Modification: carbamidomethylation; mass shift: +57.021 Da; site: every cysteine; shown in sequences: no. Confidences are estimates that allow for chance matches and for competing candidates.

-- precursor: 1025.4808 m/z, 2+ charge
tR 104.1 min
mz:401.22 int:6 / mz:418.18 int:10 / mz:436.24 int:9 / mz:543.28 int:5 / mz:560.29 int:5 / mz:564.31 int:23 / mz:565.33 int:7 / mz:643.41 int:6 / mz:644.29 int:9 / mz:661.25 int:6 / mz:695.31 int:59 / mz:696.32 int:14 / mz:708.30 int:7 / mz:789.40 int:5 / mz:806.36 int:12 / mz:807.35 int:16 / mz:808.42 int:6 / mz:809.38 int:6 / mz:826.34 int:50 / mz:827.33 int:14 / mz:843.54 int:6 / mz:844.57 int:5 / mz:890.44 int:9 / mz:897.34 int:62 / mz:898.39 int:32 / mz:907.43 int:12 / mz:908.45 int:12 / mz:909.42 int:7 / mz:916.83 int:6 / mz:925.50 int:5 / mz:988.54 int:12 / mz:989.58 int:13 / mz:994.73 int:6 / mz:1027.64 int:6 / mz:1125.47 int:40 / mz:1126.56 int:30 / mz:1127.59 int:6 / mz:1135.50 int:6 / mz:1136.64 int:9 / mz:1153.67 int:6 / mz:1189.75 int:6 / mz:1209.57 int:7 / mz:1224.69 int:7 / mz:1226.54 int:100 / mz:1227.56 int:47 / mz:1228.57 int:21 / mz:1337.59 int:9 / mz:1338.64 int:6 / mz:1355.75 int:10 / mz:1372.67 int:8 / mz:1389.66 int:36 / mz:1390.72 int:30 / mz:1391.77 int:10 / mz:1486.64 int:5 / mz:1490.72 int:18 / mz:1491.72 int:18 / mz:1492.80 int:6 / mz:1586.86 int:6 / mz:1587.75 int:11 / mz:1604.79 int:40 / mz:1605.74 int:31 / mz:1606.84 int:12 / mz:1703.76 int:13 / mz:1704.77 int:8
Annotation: {"436.24": "y3 +NFR", "564.31": "y4 +Q", "695.31": "y5 +M", "826.34": "y6 +M", "897.34": "y7 +A", "1125.47": "y9 +VE", "1226.54": "y10 +T", "1389.66": "y11 +Y", "1490.72": "y12 +T", "1604.79": "y13 +N", "1703.76": "y14 +V", "560.29": "b6", "661.25": "b7 +T", "925.50": "b9 +YT", "1153.67": "b11 +VE", "1224.69": "b12 +A", "1355.75": "b13 +M", "1486.64": "b14 +M", "1209.57": "y10-NH3", "1372.67": "y11-NH3", "1587.75": "y13-NH3", "843.54": "y14-H2O^2", "543.28": "b6-NH3", "643.41": "b7-H2O", "644.29": "b7-NH3", "806.36": "b8-H2O", "807.35": "b8-NH3", "907.43": "b9-H2O", "908.45": "b9-NH3", "1135.50": "b11-H2O", "1136.64": "b11-NH3", "1337.59": "b13-H2O", "418.18": "a5 or y3-H2O", "565.33": "y4 isotope", "696.32": "y5 isotope", "827.33": "y6 isotope", "898.39": "y7 isotope", "909.42": "b9-NH3 isotope", "1126.56": "y9 isotope", "1227.56": "y10 isotope", "1390.72": "y11 isotope", "1491.72": "y12 isotope", "1605.74": "y13 isotope", "1704.77": "y14 isotope"}
Candidate: FAGAVNTYTVEAMMQNFR
Confidence: confident, 99%
Share of listed intensity explained: 84%
Observed mass: 2048.947 Da
Residues the ladder does not order: F1-A4, V10-E11, N16-R18

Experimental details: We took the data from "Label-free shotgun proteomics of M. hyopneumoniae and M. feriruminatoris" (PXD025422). The study covers Mesomycoplasma hyopneumoniae 232 and Mycoplasma feriruminatoris. Sample details: strain: 232; material: cells; medium: Hayflick medium without glucose with 0.5% sodium pyruvate; time: 48 h growth. Digestion enzyme: trypsin. Note that the data were acquired on LTQ Orbitrap Velos with CID fragmentation. The fragment scans are low resolution (about ±0.5 m/z).